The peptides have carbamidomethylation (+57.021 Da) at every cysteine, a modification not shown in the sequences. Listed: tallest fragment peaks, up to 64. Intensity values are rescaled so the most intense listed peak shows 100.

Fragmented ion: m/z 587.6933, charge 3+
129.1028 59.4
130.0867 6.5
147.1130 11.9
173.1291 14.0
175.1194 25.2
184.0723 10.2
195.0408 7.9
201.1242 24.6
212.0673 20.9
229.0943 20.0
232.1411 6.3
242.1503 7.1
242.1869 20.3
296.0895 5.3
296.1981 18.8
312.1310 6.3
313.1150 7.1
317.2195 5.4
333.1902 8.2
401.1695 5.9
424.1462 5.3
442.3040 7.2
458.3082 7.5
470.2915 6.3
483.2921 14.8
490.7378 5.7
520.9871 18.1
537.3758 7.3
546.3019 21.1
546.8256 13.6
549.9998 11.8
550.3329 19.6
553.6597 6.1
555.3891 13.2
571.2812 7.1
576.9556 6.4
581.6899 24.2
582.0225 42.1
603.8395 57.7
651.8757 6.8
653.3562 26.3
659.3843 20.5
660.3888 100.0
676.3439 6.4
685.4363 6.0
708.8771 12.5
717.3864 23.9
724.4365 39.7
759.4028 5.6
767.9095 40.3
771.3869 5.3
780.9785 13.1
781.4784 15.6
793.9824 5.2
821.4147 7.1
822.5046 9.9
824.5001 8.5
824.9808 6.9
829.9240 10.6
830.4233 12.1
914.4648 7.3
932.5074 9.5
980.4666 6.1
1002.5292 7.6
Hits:
#1 LSLKLNGGRHVQGILR - 99%
Mods: none
Formula: C77H137N27O20
Intensity explained: 51%
Bond coverage: 10 of 15
Protein: Small nuclear ribonucleoprotein G (SNRPG, P62308)
Residues: 17-32
Organism: Homo sapiens
Measured neutral mass: 1760.058 Da
Order not fixed by the main ion series: G7-R9, V11-Q12, G13-L15
Identified fragments:
ion	m/z
y1	175.1194
y4	458.3082
y6	685.4363
y7	822.5046
y10^2+	546.8256
y12^2+	660.3888
y13^2+	724.4365
y13^3+	483.2921
y14^2+	780.9785
y14^3+	520.9871
y15^2+	824.5001
y15^3+	549.9998
b2	201.1242
b4	442.3040
b5	555.3891
b9^2+	470.2915
b15^2+	793.9824
y12-17^2+	651.8757
b3-18	296.1981
b5-18	537.3758
a2	173.1291
precursor-18^3+	581.6899
precursor-17^3+	582.0225
int NGG	229.0943
int LK	242.1869
y15^3+ 13C	550.3329
y14^2+ 13C	781.4784

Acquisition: Species: Homo sapiens. The proteins had been digested by trypsin. For these spectra the fragmentation method was HCD.